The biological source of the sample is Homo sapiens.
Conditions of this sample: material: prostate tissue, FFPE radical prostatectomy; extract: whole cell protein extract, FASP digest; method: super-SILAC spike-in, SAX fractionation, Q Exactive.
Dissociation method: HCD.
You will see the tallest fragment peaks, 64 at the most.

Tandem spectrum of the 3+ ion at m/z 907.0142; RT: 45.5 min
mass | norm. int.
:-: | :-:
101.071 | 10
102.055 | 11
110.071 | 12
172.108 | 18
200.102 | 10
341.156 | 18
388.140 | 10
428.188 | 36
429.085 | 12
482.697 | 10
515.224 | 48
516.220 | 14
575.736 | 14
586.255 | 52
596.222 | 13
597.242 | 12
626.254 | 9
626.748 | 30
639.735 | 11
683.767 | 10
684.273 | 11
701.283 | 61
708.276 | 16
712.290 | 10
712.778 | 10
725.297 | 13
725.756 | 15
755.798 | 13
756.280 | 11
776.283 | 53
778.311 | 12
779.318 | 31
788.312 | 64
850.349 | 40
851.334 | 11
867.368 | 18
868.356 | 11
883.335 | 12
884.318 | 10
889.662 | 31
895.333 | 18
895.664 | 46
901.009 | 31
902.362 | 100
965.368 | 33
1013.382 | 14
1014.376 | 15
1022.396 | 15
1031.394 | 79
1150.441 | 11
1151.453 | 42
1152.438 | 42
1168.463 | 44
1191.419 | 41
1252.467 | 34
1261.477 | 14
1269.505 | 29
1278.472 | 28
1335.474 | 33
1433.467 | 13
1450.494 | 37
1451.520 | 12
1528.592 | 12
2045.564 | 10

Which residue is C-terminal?
Residue: asparagine (N).

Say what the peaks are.
341.156 -> y3 +HAN, 428.188 -> y4 +S, 515.224 -> y5 +S, 586.255 -> y6 +A, 701.283 -> y7 +D, 788.312 -> y8 +S, 902.362 -> y9 +N, 1031.394 -> y10 +E, 1191.419 -> y11 +C(+57.02), 596.222 -> y11++, 1278.472 -> y12 +S, 639.735 -> y12++, 1335.474 -> y13 +G, 1450.494 -> y14 +N(+0.98), 725.756 -> y14++, 776.283 -> y15++ +T, 200.102 -> b2 +QA, 725.297 -> b7, 867.368 -> b9 +AA, 1168.463 -> b12 +DGE, 1269.505 -> b13 +T, 1528.592 -> b16 +N(+0.98)GS, 1013.382 -> y10-H2O, 1014.376 -> y10-NH3, 1433.467 -> y14-NH3, 708.276 -> b7-NH3, 779.318 -> b8-NH3, 850.349 -> b9-NH3, 965.368 -> b10-NH3, 482.697 -> b10-H2O++, 1022.396 -> b11-NH3, 1150.441 -> b12-H2O, 1151.453 -> b12-NH3, 575.736 -> b12-H2O++, 1252.467 -> b13-NH3, 626.254 -> b13-H2O++, 626.748 -> b13-NH3++, 683.767 -> b14-H2O++, 684.273 -> b14-NH3++, 712.290 -> b15-H2O++, 712.778 -> b15-NH3++, 755.798 -> b16-H2O++, 756.280 -> b16-NH3++, 101.071 -> a1, 172.108 -> a2, 901.009 -> precursor-H2O+++, 102.055 -> imm(E), 110.071 -> imm(H)

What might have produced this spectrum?
  QAGEAHMAADGETN(+0.98)GSC(+57.02)ENSDASSHAN [98%]

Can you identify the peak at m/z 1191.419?
The peak at m/z 1191.419 belongs to y11, i.e. the last 11 residues (CENSDASSHAN), charge 1+.

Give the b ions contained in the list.
b2, b7, b9, b12, b13 and b16.

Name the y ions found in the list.
y3, y4, y5, y6, y7, y8, y9, y10, y11, y12, y13, y14 and y15.